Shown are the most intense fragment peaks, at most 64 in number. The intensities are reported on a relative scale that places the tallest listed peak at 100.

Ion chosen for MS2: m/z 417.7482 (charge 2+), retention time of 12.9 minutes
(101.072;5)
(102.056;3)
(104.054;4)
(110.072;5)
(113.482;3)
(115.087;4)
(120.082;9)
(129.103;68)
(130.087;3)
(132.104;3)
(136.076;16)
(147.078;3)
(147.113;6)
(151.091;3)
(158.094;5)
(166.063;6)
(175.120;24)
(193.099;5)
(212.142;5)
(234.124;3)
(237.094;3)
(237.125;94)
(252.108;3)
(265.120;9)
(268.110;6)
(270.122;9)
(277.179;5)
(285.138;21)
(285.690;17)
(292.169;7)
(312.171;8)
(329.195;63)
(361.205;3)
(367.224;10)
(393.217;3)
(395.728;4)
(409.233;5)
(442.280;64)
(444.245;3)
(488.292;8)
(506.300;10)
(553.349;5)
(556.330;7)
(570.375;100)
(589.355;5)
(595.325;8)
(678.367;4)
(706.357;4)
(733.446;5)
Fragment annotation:
mz,ion
175.120,y1
329.195,y3
442.280,y4
570.375,y5
285.690,y5^2
733.446,y6
367.224,y6^2
265.120,b2
393.217,b3
506.300,b4
158.094,y1-NH3
312.171,y3-NH3
553.349,y5-NH3
277.179,y5-NH3^2
488.292,b4-H2O
237.125,a2
409.233,precursor-NH3^2
292.169,YK internal
136.076,imm(Y)
Suggested sequence: TYKLPGR
Chance of being right: 99%
Modified residues: none | Elemental formula: C38H63N11O10 | Intensity explained: 68% | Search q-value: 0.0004 | From protein: Uroporphyrinogen decarboxylase (GFC01_10595, A0A6N7IS02) | Residues: 90-96 | Order not fixed by the main ion series: P5-G6

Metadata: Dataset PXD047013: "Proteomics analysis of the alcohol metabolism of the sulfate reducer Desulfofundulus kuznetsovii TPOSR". Sample organism: Desulfofundulus sp. TPOSR. The sample: strain: TPOSR (DSM 110707); genome: GCF_011393055.1; material: cells; treatment: methanol (20 mM) as electron donor; time: mid-exponential phase. Digestion: trypsin. MS/MS on Orbitrap Exploris 480, fragmentation by HCD.